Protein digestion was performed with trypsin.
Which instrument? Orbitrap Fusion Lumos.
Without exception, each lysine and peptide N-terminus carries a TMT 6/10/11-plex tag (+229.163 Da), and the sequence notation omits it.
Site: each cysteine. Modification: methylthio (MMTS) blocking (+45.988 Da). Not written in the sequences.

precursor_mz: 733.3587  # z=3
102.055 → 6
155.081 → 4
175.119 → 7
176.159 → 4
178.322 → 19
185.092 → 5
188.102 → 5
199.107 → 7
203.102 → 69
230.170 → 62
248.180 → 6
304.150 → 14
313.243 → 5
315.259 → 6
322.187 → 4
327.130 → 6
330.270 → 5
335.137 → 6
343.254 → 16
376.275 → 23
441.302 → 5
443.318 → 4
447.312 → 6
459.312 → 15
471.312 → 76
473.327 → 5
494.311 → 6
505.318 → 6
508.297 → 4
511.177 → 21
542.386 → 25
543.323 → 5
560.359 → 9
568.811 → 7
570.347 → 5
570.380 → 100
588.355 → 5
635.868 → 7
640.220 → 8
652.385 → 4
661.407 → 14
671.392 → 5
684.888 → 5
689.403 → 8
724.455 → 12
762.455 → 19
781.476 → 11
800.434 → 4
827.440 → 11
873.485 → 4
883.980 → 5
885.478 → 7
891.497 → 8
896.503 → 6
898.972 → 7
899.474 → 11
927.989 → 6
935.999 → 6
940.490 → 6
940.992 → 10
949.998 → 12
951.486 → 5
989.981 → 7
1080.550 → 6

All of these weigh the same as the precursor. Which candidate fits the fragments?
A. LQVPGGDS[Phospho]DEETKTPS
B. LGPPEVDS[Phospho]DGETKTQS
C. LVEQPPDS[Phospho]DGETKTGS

Answer: A
Matching b and y ions: 11 for A, 1 for B and 1 for C.

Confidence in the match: 99%
Matched peaks:
  102.055 imm(E)
  155.081 int PG
  185.092 y_2-18
  199.107 int TP
  203.102 y_2
  230.170 whole tag
  304.150 y_3
  315.259 a_1
  327.130 int PGGD
  343.254 b_1
  441.302 int TK-18
  443.318 a_2
  459.312 int TK
  471.312 b_2
  542.386 a_3
  560.359 int TKT
  570.347 int ETK-18
  570.380 b_3
  588.355 int ETK
  661.407 y_4
  689.403 int ETKT
  724.455 b_5
  762.455 y_5
  781.476 b_6
  873.485 y_6-18
  891.497 y_6
  896.503 b_7
  898.972 b_13-98^2
  899.474 b_13-98^2 13C
  989.981 b_14-17^2
  1080.550 b_9-98